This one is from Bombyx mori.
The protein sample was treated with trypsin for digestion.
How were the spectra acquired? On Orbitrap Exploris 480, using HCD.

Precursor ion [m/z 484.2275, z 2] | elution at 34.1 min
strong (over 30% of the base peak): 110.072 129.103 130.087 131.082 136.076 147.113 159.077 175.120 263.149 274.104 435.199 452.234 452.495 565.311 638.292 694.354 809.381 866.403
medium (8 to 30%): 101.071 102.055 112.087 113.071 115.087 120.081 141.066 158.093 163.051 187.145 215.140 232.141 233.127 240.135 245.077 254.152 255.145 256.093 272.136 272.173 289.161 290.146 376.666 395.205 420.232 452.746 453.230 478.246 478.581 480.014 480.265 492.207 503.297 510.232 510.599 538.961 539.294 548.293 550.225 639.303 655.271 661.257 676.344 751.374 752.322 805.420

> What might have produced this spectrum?
TGDELYNR [very strong]

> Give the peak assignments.
175.120  y1
289.161  y2
565.311  y4
694.354  y5
809.381  y6
866.403  y7
159.077  b2
274.104  b3
158.093  y1-NH3
272.136  y2-NH3
435.199  y3-NH3
676.344  y5-H2O
141.066  b2-H2O
256.093  b3-H2O
131.082  a2
102.055  imm(E)
112.087  imm(R-NH3)
136.076  imm(Y)